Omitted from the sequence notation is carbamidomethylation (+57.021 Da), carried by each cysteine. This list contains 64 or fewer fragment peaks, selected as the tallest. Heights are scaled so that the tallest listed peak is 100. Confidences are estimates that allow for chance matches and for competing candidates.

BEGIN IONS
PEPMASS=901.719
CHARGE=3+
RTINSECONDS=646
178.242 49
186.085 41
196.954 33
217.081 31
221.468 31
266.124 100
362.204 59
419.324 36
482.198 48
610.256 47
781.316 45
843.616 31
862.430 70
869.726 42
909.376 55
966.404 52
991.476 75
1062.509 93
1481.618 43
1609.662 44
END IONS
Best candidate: HQSEQGNQGQESDSEAEGEDKAAGSK
ID confidence: good
Chemical formula: C104H163N35O50
Explained intensity: 74%
Cleavages seen: 11 of 25
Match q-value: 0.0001
From protein: SPARC-like protein 1 (Sparcl1, P70663)
Location: 259-284
Taxon: Mus musculus
Neutral mass: 2702.135 Da
Fragment ions: int. QG 186.085 | int. SE 217.081 | b2 266.124 | y4 362.204 | b4 482.198 | b5 610.256 | b7 781.316 | y9 862.430 | b8 909.376 | b9 966.404 | y10 991.476 | y11 1062.509 | y16 1609.662

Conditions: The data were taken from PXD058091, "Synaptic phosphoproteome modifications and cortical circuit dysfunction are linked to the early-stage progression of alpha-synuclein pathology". The sample material stems from Mus musculus. Sample details: strain: C57; material: sensorimotor cortex homogenate; treatment: alpha-synuclein preformed fibrils; time: 3 months post-injection; extract: phosphopeptide enrichment (PolyMAC). The proteins underwent trypsin digestion. Mass spectrometer Orbitrap Fusion Lumos, fragmentation HCD.